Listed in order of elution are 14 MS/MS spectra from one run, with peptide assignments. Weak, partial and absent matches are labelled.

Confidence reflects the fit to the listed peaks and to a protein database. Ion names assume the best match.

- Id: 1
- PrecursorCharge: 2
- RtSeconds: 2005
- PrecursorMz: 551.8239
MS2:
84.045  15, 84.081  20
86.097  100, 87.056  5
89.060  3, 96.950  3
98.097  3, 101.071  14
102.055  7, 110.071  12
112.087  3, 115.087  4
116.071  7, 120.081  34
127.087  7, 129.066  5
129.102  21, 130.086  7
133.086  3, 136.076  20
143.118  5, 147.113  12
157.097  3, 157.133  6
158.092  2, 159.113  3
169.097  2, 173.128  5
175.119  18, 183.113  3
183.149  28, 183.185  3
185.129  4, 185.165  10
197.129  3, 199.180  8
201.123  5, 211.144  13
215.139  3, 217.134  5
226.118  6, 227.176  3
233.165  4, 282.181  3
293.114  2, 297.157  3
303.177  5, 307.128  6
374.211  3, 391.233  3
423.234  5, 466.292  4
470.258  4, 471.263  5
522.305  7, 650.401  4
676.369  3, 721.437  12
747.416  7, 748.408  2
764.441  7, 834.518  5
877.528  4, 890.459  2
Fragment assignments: -
Sequence: unassigned
Observed mass: 1101.633 Da

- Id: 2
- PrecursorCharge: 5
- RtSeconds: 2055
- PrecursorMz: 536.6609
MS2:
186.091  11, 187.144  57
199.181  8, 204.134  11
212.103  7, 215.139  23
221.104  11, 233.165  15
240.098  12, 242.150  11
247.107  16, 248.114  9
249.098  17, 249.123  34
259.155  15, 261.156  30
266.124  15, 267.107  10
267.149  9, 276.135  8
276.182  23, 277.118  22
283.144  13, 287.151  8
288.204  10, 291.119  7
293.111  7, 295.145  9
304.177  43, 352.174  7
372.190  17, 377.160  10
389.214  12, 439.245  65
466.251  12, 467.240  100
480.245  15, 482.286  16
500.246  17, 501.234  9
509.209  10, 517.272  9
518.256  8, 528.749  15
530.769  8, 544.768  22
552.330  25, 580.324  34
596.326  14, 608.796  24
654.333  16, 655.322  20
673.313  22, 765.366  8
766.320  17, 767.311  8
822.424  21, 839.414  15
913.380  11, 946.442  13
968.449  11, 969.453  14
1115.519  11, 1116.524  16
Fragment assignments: 204.13 = y2, 261.16 = y3, 389.21 = y4, 517.27 = y5, 654.33 = y6, 946.44 = y8, 304.18 = b2, 467.24 = b3, 580.32 = b4, 822.42 = b7, 480.25 = b8++, 544.77 = b9++, 608.80 = b10++, 673.31 = b11++, 372.19 = y4-NH3, 500.25 = y5-NH3, 287.15 = b2-NH3, 276.18 = a2, 439.25 = a3, 552.33 = a4, 242.15 = int LQ, 249.10 = int HE-H2O, 249.12 = int EF-CO, 266.12 = int HQ, 267.11 = int HE, 277.12 = int EF, 293.11 = int YQ[Deamidated], 509.21 = int NHEQ
Sequence: RFYLAGNHEQEFLQYQ[Deamidated]HQQGGK
Confidence: 0.65
Lower-ranked matches: RFYLAGNHEQEFLQYQHQ[Deamidated]QGGK - 0.25
Observed mass: 2678.268 Da

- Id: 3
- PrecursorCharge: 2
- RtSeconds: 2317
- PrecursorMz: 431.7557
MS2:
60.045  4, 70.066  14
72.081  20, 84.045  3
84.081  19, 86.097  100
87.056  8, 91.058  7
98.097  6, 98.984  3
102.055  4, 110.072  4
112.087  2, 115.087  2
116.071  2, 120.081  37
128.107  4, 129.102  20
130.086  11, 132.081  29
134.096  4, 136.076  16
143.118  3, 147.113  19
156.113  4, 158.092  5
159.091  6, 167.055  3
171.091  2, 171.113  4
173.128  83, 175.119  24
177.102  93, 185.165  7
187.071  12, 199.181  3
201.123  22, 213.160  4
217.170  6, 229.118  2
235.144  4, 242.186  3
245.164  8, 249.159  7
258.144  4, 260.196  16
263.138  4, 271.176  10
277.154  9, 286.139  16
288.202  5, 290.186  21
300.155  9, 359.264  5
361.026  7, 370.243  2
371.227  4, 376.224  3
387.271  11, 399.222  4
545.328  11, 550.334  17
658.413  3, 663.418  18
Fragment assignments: 147.11 = y1, 260.20 = y2, 359.26 = y3, 545.33 = y5, 658.41 = y6, 129.10 = y1-H2O, 130.09 = y1-NH3, 242.19 = y2-H2O, 177.10 = a1, 290.19 = a2, 143.12 = int LG-CO, 171.11 = int LG, 185.17 = int VL-CO, 187.07 = int GE, 201.12 = int EV-CO, 213.16 = int VL, 229.12 = int EV, 286.14 = int GEV, 300.16 = int LGE, 399.22 = int LGEV, 72.08 = imm V, 84.05 = imm E-H2O, 84.08 = imm K-NH3, 86.10 = imm L/I, 102.06 = imm E, 120.08 = imm F
Sequence: [Carbamidomethyl]-FLGEVLK
Confidence: 0.75
Observed mass: 861.497 Da

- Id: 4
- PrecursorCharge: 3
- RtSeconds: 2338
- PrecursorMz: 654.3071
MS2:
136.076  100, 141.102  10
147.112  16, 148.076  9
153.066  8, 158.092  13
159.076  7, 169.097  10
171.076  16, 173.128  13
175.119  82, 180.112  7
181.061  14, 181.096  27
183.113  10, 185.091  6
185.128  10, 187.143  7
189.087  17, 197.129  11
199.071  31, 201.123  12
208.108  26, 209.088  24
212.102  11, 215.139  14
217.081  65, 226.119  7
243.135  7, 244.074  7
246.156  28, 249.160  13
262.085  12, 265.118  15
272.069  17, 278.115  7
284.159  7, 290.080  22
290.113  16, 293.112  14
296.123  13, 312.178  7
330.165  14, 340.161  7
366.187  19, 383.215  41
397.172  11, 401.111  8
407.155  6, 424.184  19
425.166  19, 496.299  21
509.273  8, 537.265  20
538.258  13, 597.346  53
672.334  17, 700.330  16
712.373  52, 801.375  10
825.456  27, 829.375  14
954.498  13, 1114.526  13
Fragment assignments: 175.12 = y1, 246.16 = y2, 383.22 = y3, 496.30 = y4, 597.35 = y5, 712.37 = y6, 825.46 = y7, 954.50 = y8, 1114.53 = y9, 226.12 = b2, 158.09 = y1-NH3, 366.19 = y3-NH3, 208.11 = b2-H2O, 296.12 = b3-NH3, 424.18 = b4-H2O, 425.17 = b4-NH3, 537.27 = b5-H2O, 700.33 = b6-H2O, 829.38 = b7-H2O, 185.09 = int PS, 187.14 = int TI-CO, 189.09 = int SE-CO, 197.13 = int TI-H2O, 199.07 = int SE-H2O, 215.14 = int TI, 217.08 = int SE, 243.14 = int EL, 262.09 = int EC[Carbamidomethyl]-CO, 265.12 = int YE-CO, 272.07 = int EC[Carbamidomethyl]-H2O, 290.08 = int EC[Carbamidomethyl], 293.11 = int YE, 330.17 = int SEL, 136.08 = imm Y
Sequence: QPSELYEC[Carbamidomethyl]Q[Deamidated]LDTIHAR
Confidence: 0.99
Precursor mass error: -0.1 ppm | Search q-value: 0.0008 | Observed mass: 1959.899 Da

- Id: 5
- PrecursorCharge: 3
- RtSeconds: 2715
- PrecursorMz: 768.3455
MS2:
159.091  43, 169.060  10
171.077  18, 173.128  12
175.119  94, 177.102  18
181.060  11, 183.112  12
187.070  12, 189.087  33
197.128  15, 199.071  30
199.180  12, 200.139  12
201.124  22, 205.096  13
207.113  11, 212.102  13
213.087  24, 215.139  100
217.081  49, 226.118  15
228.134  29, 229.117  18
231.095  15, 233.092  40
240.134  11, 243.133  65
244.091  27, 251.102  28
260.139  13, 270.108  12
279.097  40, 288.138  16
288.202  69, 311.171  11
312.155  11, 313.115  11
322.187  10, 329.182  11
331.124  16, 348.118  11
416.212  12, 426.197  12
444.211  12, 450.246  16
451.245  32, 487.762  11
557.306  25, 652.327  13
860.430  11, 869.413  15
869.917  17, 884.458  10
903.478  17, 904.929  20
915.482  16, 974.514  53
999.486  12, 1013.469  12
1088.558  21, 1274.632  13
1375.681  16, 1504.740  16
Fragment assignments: 175.12 = y1, 288.20 = y2, 557.31 = y4, 451.25 = y7++, 652.33 = y10++, 869.41 = y14++, 904.93 = y15++, 279.10 = b2, 884.46 = y7-NH3, 999.49 = y8-NH3, 348.12 = b3-H2O, 251.10 = a2, 159.09 = imm W, 869.92 = y14++ M+1
Sequence: YDSEAGFTETWDSTRPD[Carbamidomethyl]LR
Confidence: 0.40
Observed mass: 2302.015 Da

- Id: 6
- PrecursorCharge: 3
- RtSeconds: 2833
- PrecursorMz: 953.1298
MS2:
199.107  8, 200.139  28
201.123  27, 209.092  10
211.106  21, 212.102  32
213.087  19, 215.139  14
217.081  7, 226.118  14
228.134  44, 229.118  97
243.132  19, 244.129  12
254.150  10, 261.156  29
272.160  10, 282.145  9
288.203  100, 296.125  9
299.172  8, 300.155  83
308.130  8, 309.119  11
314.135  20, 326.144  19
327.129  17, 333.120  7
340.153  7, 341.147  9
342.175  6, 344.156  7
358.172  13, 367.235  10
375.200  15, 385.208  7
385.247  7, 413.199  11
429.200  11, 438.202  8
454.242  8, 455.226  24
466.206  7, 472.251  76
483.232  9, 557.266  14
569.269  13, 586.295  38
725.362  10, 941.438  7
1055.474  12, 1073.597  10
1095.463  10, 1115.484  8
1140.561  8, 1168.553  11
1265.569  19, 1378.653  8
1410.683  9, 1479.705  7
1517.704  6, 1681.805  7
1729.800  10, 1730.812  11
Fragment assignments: 1095.46 = y9, 1265.57 = y11, 1378.65 = y12, 1479.71 = y13, 1730.81 = y16, 228.13 = b2, 211.11 = b2-NH3, 200.14 = a2
Sequence: NLN[Deamidated]PTDVVALSGGHTIGISHC[Carbamidomethyl]SSFTNR picked at isotope +2
Confidence: 0.35
Lower-ranked matches: NLNPTDVVALSGGHTIGISHC[Carbamidomethyl]SSFTNR picked at isotope +3 - 0.20
Observed mass: 2856.368 Da (M+2 peak)

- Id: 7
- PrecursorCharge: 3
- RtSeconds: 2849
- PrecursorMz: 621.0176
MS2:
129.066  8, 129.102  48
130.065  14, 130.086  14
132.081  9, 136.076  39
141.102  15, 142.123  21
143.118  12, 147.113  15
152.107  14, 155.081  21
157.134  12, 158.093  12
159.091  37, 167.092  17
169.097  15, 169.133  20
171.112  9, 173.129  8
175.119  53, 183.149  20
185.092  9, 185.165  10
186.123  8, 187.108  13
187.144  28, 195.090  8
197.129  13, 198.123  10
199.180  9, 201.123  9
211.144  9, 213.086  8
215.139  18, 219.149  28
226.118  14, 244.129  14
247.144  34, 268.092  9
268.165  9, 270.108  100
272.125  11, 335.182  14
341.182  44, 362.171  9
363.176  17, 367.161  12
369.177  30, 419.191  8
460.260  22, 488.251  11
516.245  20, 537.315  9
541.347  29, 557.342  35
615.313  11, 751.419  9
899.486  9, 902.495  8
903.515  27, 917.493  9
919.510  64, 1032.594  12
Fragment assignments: 175.12 = y1, 541.35 = y5, 751.42 = y7, 919.51 = y9, 460.26 = y9++, 1032.59 = y10, 215.14 = b2, 158.09 = y1-NH3, 197.13 = b2-H2O, 187.14 = a2, 226.12 = int PAG, 268.17 = int PVA, 270.11 = int PGD, 272.13 = int GDV, 362.17 = int DVF, 369.18 = int PGDV, 419.19 = int GDVF, 516.25 = int PGDVF, 615.31 = int PGDVFV
Sequence: LTPGDVFVIPAGH[Oxidation]PVAVR
Confidence: 0.25
Lower-ranked matches: LTPGDVFVIPAGHP[Oxidation]VAVR - 0.15
Observed mass: 1860.031 Da

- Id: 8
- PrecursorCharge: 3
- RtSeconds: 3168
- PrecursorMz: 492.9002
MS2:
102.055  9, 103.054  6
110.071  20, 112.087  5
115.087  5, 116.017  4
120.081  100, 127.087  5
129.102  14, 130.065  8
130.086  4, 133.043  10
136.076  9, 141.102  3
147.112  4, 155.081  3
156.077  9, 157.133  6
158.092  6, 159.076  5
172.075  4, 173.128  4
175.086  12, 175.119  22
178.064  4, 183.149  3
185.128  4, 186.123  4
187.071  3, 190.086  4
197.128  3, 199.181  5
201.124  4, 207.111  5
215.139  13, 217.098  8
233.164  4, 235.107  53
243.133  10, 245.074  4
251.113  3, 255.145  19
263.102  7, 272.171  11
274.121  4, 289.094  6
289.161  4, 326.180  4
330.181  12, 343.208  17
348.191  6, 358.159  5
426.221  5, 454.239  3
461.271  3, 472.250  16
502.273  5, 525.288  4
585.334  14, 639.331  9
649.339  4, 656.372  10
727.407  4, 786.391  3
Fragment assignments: 156.08 = y1, 426.22 = y3, 525.29 = y4, 639.33 = y5, 263.10 = b2, 235.11 = a2, 348.19 = a3, 358.16 = int LED, 102.06 = imm E, 110.07 = imm H, 112.09 = imm R-NH3, 120.08 = imm F
Sequence: DFLEDAFNVNRH
Confidence: 0.75
Observed mass: 1475.679 Da

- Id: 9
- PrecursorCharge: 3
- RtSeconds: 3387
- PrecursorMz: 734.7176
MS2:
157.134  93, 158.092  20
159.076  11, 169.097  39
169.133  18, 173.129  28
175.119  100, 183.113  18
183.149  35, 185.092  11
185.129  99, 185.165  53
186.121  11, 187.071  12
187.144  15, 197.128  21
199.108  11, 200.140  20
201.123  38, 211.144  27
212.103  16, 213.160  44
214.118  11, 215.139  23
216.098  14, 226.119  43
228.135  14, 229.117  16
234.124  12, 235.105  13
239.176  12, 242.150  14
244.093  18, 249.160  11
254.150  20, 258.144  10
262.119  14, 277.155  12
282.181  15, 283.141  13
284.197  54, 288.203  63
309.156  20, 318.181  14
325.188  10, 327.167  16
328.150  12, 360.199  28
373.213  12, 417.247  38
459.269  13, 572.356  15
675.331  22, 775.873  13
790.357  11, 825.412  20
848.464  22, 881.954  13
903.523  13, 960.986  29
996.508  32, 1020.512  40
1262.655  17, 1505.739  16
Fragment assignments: 175.12 = y1, 288.20 = y2, 417.25 = y3, 675.33 = y5, 790.36 = y6, 775.87 = y12++, 825.41 = y13++, 881.95 = y14++, 960.99 = y16++, 996.51 = y17++, 211.14 = b2, 282.18 = b3, 158.09 = y1-NH3, 183.15 = a2, 226.12 = int PAG, 327.17 = int PAGT
Sequence: LPAGTIVYLVNRDDE[Methyl]DELR
Confidence: 0.55
Lower-ranked matches: LPAGTIVYLVNRDDED[Methyl]ELR - 0.30
Observed mass: 2201.131 Da

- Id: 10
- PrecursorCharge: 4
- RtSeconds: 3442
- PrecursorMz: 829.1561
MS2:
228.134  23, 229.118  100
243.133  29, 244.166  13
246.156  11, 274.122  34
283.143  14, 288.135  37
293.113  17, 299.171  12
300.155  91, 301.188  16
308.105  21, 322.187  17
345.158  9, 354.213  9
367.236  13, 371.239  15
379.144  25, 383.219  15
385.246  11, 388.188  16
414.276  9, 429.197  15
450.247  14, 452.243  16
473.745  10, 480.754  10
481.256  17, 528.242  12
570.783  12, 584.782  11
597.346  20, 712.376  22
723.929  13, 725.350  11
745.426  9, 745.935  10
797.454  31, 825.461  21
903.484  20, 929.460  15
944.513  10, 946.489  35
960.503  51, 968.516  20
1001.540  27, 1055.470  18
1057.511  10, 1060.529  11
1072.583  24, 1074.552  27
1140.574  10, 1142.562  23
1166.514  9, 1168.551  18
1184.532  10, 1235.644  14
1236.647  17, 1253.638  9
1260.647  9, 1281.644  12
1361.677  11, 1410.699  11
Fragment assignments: -
Sequence: unknown
Observed mass: 3312.595 Da

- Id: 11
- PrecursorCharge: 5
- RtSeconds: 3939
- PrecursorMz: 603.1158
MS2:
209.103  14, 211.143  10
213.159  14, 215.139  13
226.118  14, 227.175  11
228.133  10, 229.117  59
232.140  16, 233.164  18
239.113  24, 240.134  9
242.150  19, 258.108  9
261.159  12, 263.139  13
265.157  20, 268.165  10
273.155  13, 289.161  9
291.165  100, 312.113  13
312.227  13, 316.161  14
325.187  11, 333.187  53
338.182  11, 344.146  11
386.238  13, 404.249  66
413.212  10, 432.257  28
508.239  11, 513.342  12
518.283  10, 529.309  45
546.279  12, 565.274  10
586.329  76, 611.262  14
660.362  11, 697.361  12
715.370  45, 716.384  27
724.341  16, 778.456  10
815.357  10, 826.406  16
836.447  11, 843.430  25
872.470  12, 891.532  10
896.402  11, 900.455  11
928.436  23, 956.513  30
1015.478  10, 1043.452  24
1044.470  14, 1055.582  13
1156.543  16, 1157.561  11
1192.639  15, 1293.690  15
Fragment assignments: -
Sequence: none found
Observed mass: 3010.543 Da

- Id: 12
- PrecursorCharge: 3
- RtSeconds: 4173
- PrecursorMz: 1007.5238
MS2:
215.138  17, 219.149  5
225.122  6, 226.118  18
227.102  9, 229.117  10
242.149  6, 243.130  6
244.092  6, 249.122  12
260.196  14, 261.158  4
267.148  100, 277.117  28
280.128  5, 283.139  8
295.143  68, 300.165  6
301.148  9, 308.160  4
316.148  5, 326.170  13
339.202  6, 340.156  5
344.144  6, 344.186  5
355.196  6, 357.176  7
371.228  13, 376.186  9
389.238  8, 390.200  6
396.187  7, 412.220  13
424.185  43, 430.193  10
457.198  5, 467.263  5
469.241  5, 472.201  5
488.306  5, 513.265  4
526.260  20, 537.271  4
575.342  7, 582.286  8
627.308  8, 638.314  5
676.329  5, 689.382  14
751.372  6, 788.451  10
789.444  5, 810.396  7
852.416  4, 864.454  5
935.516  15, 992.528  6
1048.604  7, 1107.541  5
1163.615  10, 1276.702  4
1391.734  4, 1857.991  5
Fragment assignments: -
Sequence: no reliable match
Observed mass: 3019.550 Da

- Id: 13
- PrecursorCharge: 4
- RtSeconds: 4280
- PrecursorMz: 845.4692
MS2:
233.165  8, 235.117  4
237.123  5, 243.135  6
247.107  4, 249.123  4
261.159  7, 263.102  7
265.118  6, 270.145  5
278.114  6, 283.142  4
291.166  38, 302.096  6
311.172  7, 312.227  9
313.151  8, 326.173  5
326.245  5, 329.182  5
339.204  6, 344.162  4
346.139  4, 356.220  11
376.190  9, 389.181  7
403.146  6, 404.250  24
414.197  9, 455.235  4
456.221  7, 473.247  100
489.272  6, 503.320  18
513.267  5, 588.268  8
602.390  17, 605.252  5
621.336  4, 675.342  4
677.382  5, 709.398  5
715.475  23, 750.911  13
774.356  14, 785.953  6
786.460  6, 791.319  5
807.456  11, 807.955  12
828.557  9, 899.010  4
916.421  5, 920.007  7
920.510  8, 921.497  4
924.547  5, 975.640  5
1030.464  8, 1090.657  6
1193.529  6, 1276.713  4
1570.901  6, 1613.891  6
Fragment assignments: 291.17 = y3, 404.25 = y4, 503.32 = y5, 602.39 = y6, 715.48 = y7, 828.56 = y8, 975.64 = y9, 1090.66 = y10, 1276.71 = y12, 356.22 = b3, 677.38 = b11++, 750.91 = b12++, 1613.89 = b13, 807.46 = b13++, 920.01 = b15++, 302.10 = int DAD, 312.23 = int LVV, 326.25 = int ILV, 339.20 = int LPQ, 376.19 = int DFI, 389.18 = int PQY, 403.15 = int TDAD, 489.27 = int DFIL, 807.96 = b13++ M+1, 920.51 = b15++ M+1
Sequence: LLEYK[Carbamyl]SKPHTLFLPQYTDADFILVVLSGK
Confidence: 0.35
Lower-ranked matches: LLEYKSK[Carbamyl]PHTLFLPQYTDADFILVVLSGK - 0.25; LLEYKSK[Carbamyl]PHTIFLPQYTDADFILVVLSGK - 0.25
Observed mass: 3377.848 Da

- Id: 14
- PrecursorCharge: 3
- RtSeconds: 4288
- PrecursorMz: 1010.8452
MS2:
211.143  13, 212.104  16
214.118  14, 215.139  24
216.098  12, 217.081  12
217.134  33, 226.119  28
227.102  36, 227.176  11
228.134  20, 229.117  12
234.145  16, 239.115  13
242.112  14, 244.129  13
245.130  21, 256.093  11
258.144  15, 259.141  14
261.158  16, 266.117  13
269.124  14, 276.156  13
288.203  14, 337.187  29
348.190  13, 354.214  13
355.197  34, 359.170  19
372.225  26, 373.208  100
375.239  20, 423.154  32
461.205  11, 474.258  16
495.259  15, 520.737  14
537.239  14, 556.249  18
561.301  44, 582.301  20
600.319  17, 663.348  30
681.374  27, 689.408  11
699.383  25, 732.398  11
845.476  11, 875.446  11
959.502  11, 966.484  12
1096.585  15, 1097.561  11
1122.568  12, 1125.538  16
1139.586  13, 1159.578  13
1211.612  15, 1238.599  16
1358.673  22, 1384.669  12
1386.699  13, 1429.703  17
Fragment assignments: 227.18 = b2, 663.35 = b12++, 1211.61 = b22-NH3++
Sequence: IILLTTHSMDEADELGDRIAIMADGSLK picked at isotope +2
Confidence: 0.40
Observed mass: 3029.514 Da (M+2 peak)

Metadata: For digestion, trypsin was used. Fragmentation: HCD.